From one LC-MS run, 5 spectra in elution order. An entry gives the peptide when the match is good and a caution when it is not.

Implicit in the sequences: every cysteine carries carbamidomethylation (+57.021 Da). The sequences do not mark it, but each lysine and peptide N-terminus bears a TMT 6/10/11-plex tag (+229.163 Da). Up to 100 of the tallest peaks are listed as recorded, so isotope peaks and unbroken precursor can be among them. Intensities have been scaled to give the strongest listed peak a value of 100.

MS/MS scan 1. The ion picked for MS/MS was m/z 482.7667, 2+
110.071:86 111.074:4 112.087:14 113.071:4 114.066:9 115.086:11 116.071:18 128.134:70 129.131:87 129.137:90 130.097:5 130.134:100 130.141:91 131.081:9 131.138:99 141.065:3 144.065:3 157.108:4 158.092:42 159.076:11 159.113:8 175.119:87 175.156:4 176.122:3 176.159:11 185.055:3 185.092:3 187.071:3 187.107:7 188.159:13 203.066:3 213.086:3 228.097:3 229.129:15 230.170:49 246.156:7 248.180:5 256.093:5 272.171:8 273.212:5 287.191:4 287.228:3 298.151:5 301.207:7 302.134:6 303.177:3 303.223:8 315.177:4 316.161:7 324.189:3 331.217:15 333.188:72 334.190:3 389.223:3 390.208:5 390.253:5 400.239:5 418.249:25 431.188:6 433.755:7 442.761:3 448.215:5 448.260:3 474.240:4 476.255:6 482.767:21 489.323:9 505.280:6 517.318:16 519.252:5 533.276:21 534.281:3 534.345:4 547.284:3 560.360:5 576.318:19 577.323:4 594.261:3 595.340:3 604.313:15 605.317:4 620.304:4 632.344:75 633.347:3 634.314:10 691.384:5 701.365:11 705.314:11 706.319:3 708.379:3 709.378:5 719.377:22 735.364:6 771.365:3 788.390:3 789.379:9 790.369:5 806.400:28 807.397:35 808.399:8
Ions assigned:
ion	m/z
y1	175.119
y2	246.156
y3	333.188
y4	448.215
y5	547.284
y6	634.314
b1	331.217
b2	418.249
b3	517.318
b4	632.344
b5	719.377
y1-H2O	157.108
y1-NH3	158.092
y2-NH3	229.129
y3-H2O	315.177
y3-NH3	316.161
y4-NH3	431.188
b2-H2O	400.239
b5-H2O	701.365
a1	303.223
a2	390.253
a3	489.323
a5	691.384
p++	482.767
int(SA-CO)	131.081
int(SA-H2O)	141.065
int(SA)	159.076
int(SV-CO)	159.113
int(DS-H2O)	185.055
int(SV)	187.107
int(DS)	203.066
int(SVD)	302.134
immonium R-NH3	112.087
whole tag	230.170
tag reporter	128.134
tag reporter	129.131
tag reporter	129.137
tag reporter	130.134
tag reporter	130.141
tag reporter	131.138
y1 iso1	176.122
y3 iso1	334.190
b4 iso1	633.347
First choice: TSVDSAR
Conf.: 99%
Modifications: only the fixed ones | Formula: C36[13C]4H70N11[15N]O15 | Theoretical neutral mass: 963.5188 Da | Precursor error: +0.0 ppm | Bond coverage: 6 of 6 | Residues the ladder does not order: none

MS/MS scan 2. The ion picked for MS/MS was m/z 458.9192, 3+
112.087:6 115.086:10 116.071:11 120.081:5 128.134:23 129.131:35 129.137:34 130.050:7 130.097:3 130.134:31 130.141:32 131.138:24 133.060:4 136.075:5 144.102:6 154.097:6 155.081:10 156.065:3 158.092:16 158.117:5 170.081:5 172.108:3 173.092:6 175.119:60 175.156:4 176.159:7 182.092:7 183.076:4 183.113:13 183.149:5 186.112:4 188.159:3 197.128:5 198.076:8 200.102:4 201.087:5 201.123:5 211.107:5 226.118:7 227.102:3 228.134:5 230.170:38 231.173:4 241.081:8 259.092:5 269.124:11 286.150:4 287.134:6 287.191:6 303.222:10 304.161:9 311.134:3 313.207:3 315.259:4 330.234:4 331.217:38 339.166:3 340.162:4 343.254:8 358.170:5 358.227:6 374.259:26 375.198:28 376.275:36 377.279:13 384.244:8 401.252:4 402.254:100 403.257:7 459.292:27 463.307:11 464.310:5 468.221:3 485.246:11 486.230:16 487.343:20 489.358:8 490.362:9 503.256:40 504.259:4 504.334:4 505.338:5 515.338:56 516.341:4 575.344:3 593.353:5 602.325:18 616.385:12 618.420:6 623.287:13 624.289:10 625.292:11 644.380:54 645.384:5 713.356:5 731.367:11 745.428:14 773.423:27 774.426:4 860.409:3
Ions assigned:
ion	m/z
y1	175.119
y2	304.161
y3	375.198
y4	503.256
y5	602.325
y6	731.367
y7	860.409
b1	331.217
b2	402.254
b3	515.338
b4	644.380
b5	773.423
y1-NH3	158.092
y2-H2O	286.150
y2-NH3	287.134
y3-NH3	358.170
y4-H2O	485.246
y4-NH3	486.230
y6-H2O	713.356
b2-H2O	384.244
a1	303.222
a2	374.259
a3	487.343
a4	616.385
a5	745.428
int(QA-CO)	172.108
int(AE-CO)	173.092
int(AE-H2O)	183.076
int(QA)	200.102
int(AE)	201.087
int(VQ)	228.134
int(EE-H2O)	241.081
int(EE)	259.092
immonium R-NH3	112.087
whole tag	230.170
tag reporter	128.134
tag reporter	129.131
tag reporter	129.137
tag reporter	130.134
tag reporter	130.141
tag reporter	131.138
whole tag iso1	231.173
b2 iso1	403.257
y4 iso1	504.259
b3 iso1	516.341
b4 iso1	645.384
b5 iso1	774.426
First choice: TAIEEVQAER
Conf.: 99%
Modifications: only the fixed ones | Formula: C55[13C]4H100N15[15N]O21 | Theoretical neutral mass: 1373.7353 Da | Precursor error: +0.3 ppm | Bond coverage: 9 of 9 | Residues the ladder does not order: none

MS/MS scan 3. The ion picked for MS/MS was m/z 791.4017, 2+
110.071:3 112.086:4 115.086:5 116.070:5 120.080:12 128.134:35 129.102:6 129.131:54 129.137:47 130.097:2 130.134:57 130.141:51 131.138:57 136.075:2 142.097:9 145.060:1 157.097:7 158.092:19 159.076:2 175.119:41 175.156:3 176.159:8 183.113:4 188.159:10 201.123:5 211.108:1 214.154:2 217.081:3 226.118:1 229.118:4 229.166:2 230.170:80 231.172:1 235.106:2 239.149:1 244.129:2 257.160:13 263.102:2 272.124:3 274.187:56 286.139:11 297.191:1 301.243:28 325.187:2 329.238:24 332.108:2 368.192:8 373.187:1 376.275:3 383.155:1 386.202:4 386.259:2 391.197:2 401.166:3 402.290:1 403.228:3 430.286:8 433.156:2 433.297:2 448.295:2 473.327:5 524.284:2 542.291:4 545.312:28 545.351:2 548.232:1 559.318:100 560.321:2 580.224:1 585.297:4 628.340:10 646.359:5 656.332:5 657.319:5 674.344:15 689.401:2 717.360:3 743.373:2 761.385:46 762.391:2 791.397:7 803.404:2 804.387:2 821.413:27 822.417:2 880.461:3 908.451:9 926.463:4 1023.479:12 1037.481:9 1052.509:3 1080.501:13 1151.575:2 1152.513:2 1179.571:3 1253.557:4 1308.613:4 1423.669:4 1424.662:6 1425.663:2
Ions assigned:
ion	m/z
y1	175.119
y2	274.187
y3	403.228
y5	559.318
y6	674.344
y7	821.413
y9	1037.481
y10	1152.513
y11	1253.557
b1	329.238
b2	430.286
b3	545.312
b4	646.359
b5	761.385
b6	908.451
b7	1023.479
b8	1080.501
b9	1179.571
b10	1308.613
y1-NH3	158.092
y2-NH3	257.160
y3-NH3	386.202
y5-NH3	542.291
y6-H2O	656.332
y6-NH3	657.319
y7-H2O	803.404
y7-NH3	804.387
b5-H2O	743.373
a1	301.243
a2	402.290
a6	880.461
a8	1052.509
a9	1151.575
p++	791.397
int(GV-CO)	129.102
int(GV)	157.097
int(VE-CO)	201.123
int(VE-H2O)	211.108
int(TD)	217.081
int(VE)	229.118
int(DF-CO)	235.106
int(DF)	263.102
int(DGV)	272.124
int(GVE)	286.139
int(DTD)	332.108
int(DGVE)	401.166
int(TDTD)	433.156
immonium R-NH3	112.086
immonium F	120.080
whole tag	230.170
tag reporter	128.134
tag reporter	129.131
tag reporter	129.137
tag reporter	130.134
tag reporter	130.141
tag reporter	131.138
whole tag iso1	231.172
y5 iso1	560.321
b5 iso1	762.391
y7 iso1	822.417
First choice: VTDTDFDGVEVR
Conf.: 99%
Modifications: only the fixed ones | Formula: C65[13C]4H109N16[15N]O25 | Theoretical neutral mass: 1580.7885 Da | Precursor error: +0.2 ppm | Bond coverage: 11 of 11 | Residues the ladder does not order: none

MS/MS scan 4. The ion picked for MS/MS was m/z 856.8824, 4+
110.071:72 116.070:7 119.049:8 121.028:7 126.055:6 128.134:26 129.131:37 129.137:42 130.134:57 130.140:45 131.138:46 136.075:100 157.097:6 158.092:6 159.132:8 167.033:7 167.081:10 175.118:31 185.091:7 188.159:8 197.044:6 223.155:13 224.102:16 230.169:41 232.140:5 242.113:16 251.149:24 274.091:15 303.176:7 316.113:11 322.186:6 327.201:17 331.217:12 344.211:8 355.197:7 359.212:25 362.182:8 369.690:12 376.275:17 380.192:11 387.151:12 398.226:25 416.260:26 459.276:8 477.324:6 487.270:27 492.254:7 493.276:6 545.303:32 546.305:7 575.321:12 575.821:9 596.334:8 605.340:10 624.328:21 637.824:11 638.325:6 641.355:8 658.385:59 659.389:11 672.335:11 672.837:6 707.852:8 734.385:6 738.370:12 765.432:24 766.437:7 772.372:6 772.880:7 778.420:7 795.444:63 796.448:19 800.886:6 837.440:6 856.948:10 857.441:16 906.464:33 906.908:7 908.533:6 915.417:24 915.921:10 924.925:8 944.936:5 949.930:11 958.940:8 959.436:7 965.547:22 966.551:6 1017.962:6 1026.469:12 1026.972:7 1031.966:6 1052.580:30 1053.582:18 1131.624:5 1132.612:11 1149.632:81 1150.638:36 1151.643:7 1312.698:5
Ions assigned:
ion	m/z
y1	175.118
y2	303.176
y3	416.260
y4	545.303
y5	658.385
y6	795.444
y6++	398.226
y7	908.533
y8	965.547
y9	1052.580
y10	1149.632
y10++	575.321
y11	1312.698
b1	359.212
b2	487.270
b3	624.328
b4	738.370
b4++	369.690
b5	837.440
y1-NH3	158.092
y5-NH3	641.355
y6-NH3	778.420
y10-H2O	1131.624
y10-NH3	1132.612
b6-H3PO4	906.464
b9-H3PO4++	637.824
a1	331.217
a2	459.276
a3	596.334
int(PS-CO)	157.097
int(PS-H2O)	167.081
int(PS)	185.091
int(IH-CO)	223.155
int(PSG-H2O)	224.102
int(PSG)	242.113
int(IH)	251.149
int(PSGI)	355.197
int(HLE-H2O)	362.182
int(HLE)	380.192
int(PSGIH)	492.254
int(IHLE)	493.276
int(PSGIHL)	605.340
immonium H	110.071
immonium Y	136.075
whole tag	230.169
tag reporter	128.134
tag reporter	129.131
tag reporter	129.137
tag reporter	130.134
tag reporter	130.140
tag reporter	131.138
y4 iso1	546.305
y10++ iso1	575.821
b9-H3PO4++ iso1	638.325
y5 iso1	659.389
y6 iso1	796.448
y8 iso1	966.551
y9 iso1	1053.582
y10 iso1	1150.638
y10 iso2	1151.643
First choice: EQHNVS(+79.97)PRDS(+79.97)AEGNDSYPSGIHLELQR
Conf.: 70%
Competing matches: EQHNVS(+79.97)PRDSAEGNDS(+79.97)YPSGIHLELQR (prob. 25%)

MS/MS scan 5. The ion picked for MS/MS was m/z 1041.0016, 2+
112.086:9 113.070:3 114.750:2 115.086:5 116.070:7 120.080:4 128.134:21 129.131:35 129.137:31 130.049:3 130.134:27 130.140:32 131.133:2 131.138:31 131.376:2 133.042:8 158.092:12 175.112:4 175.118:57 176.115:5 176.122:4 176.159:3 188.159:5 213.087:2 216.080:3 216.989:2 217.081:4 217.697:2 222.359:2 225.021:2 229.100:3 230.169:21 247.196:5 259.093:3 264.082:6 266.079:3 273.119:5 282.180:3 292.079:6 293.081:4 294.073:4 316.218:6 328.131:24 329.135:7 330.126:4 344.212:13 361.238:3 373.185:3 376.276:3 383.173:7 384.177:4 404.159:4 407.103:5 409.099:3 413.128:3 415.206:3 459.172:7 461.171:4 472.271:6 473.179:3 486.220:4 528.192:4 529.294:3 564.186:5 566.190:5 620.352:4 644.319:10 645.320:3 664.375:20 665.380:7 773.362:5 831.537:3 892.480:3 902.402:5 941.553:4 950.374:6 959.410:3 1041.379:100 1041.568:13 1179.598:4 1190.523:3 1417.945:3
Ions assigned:
ion	m/z
y1	175.118
y5	664.375
y7	892.480
y10	1179.598
b1	344.212
b2	472.271
b3	529.294
b4	644.319
b5	773.362
b6	902.402
y1-NH3	158.092
a1	316.218
immonium R-NH3	112.086
immonium F	120.080
whole tag	230.169
tag reporter	128.134
tag reporter	129.131
tag reporter	129.137
tag reporter	130.134
tag reporter	130.140
tag reporter	131.133
tag reporter	131.138
y1 iso1	176.122
b4 iso1	645.320
y5 iso1	665.380
First choice: NQGDEEGTEIDTLQFR
Conf.: 99%
Modifications: only the fixed ones | Formula: C84[13C]4H138N23[15N]O34 | Theoretical neutral mass: 2079.9912 Da | Precursor error: -1.2 ppm | Bond coverage: 9 of 15 | Residues the ladder does not order: G7-E9, I10-D11, T12-F15

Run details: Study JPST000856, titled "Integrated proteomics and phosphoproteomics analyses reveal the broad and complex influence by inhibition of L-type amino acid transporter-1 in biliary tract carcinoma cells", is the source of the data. The sample derives from Homo sapiens. Recorded for this sample: strain: KKU-100; material: biliary tract cancer cells; extract: whole proteome. enzyme=trypsin. The mass spectrometer used for acquisition was Q Exactive.